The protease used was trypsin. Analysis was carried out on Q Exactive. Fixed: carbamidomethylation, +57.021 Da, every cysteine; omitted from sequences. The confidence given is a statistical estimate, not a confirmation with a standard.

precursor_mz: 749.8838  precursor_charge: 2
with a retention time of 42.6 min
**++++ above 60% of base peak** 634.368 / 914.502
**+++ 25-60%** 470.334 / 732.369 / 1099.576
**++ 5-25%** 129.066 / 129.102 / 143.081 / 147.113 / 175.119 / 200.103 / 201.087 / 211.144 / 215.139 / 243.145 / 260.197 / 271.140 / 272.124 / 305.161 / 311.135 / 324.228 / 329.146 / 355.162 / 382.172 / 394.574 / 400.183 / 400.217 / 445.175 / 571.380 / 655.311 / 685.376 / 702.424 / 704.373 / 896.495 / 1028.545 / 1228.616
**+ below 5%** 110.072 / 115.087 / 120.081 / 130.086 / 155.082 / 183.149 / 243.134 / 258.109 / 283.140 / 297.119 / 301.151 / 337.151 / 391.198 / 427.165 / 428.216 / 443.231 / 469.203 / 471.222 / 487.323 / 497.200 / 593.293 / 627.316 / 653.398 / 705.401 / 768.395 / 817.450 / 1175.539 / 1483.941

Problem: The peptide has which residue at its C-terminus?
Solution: K (lysine).

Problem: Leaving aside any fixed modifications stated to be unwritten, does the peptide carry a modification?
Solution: No modifications to list.

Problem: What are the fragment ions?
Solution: 147.113 = y1, 260.197 = y2, 470.334 = y4, 571.380 = y5, 702.424 = y6, 817.450 = y7, 914.502 = y8, 1028.545 = y9, 1099.576 = y10, 1228.616 = y11, 143.081 = b2, 200.103 = b3, 271.140 = b4, 400.183 = b5, 471.222 = b6, 129.102 = y1-H2O, 130.086 = y1-NH3, 896.495 = y8-H2O, 382.172 = b5-H2O, 115.087 = a2, 243.145 = a4, 129.066 = internal AG, 183.149 = internal PI-CO, 201.087 = internal AE, 211.144 = internal PI, 258.109 = internal GAE, 272.124 = internal AEA, 283.140 = internal ANP, 324.228 = internal PII, 329.146 = internal AGAE, 443.231 = internal MTPI, 445.175 = internal PDMT, 655.311 = internal PDMTPI

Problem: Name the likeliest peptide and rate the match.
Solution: AAGAEANPDMTPIIK
Assignment confidence: confident
Other candidates: n/a

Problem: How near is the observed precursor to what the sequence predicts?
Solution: The calculated m/z is 749.8821, so the error is +2.2 ppm.